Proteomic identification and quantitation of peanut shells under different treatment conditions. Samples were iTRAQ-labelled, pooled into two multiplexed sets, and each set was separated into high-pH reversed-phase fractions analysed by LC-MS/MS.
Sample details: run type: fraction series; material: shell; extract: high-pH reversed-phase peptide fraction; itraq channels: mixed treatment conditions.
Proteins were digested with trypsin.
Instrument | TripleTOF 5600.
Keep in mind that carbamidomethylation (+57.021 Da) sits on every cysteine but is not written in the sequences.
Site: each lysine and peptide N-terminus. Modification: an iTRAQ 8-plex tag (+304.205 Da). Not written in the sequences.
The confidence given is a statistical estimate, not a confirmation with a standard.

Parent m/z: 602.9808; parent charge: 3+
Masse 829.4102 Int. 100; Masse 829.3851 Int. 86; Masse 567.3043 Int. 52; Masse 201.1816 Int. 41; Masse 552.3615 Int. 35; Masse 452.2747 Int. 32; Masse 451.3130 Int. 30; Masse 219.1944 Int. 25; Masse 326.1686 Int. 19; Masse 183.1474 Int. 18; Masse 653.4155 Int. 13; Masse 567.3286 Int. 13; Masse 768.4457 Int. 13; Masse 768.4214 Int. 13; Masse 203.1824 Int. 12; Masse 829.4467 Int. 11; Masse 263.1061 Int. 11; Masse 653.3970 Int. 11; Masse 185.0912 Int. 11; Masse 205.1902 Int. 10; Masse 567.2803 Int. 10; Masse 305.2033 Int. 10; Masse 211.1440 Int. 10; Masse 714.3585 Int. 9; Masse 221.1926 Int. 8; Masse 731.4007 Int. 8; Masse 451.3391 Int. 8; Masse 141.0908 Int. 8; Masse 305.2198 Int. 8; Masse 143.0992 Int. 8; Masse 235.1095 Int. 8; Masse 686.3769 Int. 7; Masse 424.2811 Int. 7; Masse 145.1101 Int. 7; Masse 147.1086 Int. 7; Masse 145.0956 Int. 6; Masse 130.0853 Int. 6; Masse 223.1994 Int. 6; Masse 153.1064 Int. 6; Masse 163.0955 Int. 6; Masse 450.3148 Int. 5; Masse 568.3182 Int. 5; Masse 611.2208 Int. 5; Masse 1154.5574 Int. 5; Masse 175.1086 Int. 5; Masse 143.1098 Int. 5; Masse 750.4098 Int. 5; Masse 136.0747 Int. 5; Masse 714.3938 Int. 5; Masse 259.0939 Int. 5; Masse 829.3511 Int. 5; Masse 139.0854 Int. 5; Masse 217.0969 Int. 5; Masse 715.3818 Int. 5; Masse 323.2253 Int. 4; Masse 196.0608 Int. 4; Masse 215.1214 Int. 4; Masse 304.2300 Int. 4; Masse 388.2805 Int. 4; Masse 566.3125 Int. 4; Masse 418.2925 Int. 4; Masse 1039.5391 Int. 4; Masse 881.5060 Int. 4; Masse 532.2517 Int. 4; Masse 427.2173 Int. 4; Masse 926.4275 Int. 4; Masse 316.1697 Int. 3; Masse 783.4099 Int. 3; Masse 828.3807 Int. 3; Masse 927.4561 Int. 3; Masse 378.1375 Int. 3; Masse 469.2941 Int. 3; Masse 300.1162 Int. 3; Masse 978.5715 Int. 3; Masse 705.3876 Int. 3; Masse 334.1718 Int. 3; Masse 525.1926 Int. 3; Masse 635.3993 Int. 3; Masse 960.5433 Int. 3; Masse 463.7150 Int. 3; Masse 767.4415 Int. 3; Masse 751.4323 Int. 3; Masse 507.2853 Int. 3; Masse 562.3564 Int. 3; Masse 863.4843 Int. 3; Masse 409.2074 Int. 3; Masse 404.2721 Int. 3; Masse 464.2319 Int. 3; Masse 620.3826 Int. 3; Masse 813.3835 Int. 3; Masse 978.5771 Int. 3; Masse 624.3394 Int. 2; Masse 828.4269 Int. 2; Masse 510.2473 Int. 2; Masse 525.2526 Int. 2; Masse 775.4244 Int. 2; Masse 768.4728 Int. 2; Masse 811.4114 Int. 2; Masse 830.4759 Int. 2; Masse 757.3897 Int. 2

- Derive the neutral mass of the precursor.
  The expression (m/z − 1.00728) × 3 evaluates to 1805.921 Da.

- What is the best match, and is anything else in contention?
  FDFDPLDTTK [confident]

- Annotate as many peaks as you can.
  y1 451.3130, y2 552.3615, y3 653.4155, y4 768.4457, y5 881.5060, y6 978.5771, b1 452.2747, b2 567.3043, b3 714.3938, b4 829.4102, b5 926.4275, b6 1039.5391, b7 1154.5574, y3-H2O 635.3993, y4-H2O 750.4098, y4-NH3 751.4323, y5-H2O 863.4843, y6-H2O 960.5433, b4-H2O 811.4114, a1 424.2811, a3 686.3769, DPL internal 326.1686, PLDT internal 427.2173

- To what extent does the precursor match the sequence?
  Calc. m/z 602.9960, error -25.2 ppm.

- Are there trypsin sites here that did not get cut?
  Zero missed sites.